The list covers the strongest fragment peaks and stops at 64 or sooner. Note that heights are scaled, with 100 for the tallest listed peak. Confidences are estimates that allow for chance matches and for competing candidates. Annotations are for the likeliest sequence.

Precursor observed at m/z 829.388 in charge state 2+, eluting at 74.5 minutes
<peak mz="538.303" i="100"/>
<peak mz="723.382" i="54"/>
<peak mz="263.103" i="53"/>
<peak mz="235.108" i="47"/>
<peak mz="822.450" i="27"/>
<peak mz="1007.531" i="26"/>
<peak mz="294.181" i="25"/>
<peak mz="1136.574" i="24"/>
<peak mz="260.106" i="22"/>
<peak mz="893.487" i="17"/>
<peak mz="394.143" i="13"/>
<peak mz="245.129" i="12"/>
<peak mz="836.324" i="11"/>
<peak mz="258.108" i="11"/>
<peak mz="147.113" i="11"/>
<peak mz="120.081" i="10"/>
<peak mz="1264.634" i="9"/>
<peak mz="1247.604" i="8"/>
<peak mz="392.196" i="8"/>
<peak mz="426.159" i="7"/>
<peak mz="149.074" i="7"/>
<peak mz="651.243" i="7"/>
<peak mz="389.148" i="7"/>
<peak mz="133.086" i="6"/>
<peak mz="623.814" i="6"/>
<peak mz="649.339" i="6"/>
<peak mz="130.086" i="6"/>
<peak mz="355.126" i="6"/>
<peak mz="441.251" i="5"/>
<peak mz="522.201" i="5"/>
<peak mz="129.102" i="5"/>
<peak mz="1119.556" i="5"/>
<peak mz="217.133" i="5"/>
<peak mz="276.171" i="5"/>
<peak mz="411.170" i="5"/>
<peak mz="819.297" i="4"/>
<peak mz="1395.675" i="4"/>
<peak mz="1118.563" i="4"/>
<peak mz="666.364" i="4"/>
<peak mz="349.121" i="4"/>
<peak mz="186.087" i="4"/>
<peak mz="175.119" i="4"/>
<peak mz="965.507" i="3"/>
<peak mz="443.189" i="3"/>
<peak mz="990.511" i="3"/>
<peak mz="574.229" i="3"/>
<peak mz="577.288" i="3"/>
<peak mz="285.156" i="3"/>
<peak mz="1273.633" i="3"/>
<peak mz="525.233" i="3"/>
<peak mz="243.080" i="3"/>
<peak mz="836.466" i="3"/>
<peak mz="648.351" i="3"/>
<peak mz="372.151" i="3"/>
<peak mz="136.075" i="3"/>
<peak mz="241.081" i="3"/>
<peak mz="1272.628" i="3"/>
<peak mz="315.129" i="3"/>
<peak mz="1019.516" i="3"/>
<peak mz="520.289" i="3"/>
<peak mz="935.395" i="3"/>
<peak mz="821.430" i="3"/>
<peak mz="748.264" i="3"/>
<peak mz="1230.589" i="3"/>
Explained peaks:
120.081  Imm-F
129.102  y1-H2O
130.086  y1-NH3
147.113  y1
186.087  int. NA
217.133  int. PF-CO
235.108  a2
245.129  int. PF
258.108  int. QE
260.106  int. MQ
263.103  b2
276.171  y2-H2O
285.156  int. NAV
294.181  y2
315.129  int. ENA
372.151  int. QEN
389.148  int. MQE
392.196  int. PFF
394.143  b3
441.251  y3
443.189  int. QENA
520.289  y4-H2O
522.201  b4
538.303  y4
623.814  y11-H2O²⁺
649.339  y5-NH3
651.243  b5
666.364  y5
723.382  y6
748.264  b6-NH3
819.297  b7-NH3
822.450  y7
836.324  b7
893.487  y8
935.395  b8
990.511  y9-NH3
1007.531  y9
1118.563  y10-H2O
1119.556  y10-NH3
1136.574  y10
1247.604  y11-NH3
1264.634  y11
1395.675  y12
Likeliest peptide: DFMQENAVGQPFFK
Probability correct: 99%
Modified residues: none; Monoisotopic mass: 1656.7606 Da; Matched intensity: 88%; Stretches of unproven order: D1-F2

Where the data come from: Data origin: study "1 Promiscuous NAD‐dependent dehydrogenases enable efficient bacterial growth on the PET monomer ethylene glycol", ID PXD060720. The sample originates from Paracoccus denitrificans SD1. The sample: material: cells. Proteolytic enzyme: trypsin. MS2 spectra: HCD, acquired on Orbitrap Exploris 480.